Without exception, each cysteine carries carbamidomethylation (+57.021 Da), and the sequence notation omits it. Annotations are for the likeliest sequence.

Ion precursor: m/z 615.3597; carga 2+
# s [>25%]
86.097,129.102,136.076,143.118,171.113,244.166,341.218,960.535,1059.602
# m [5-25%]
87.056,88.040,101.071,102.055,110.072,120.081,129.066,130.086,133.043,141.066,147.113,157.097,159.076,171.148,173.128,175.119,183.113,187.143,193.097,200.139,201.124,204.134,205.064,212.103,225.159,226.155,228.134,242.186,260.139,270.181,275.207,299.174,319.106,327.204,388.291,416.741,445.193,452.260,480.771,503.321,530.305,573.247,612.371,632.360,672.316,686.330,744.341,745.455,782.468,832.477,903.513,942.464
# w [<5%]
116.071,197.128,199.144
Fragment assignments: 147.113: y1; 275.207: y2; 388.291: y3; 503.321: y4; 632.360: y5; 832.477: y7; 416.741: y7++; 903.513: y8; 452.260: y8++; 960.535: y9; 480.771: y9++; 1059.602: y10; 530.305: y10++; 171.113: b2; 270.181: b3; 327.204: b4; 129.102: y1-H2O; 130.086: y1-NH3; 143.118: a2; 242.186: a3; 101.071: internal GA-CO; 129.066: internal GA; 141.066: internal AS-H2O; 157.097: internal VG; 159.076: internal AS; 171.148: internal VV-CO; 173.128: internal SL-CO; 183.113: internal SL-H2O; 199.144: internal VV; 201.124: internal SL; 228.134: internal VGA; 445.193: internal SLED; 86.097: imm(L/I); 88.040: imm(D); 102.055: imm(E)
Peptide: AVVGASLEDIKK (0.99)
Modifications: none; Molecular formula: C54H96N14O18; Calculated monoisotopic mass: 1228.7027 Da; Backbone bonds with an ion: 9 of 11; Species: Phaeodactylum tricornutum; Observed mass: 1228.705 Da; Order not shown by the fragments: A1-V2, S6-L7

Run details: The biological material was derived from Phaeodactylum tricornutum. Conditions of this sample: material: cells. Digestion protease: trypsin. The spectra were recorded on Q Exactive Plus.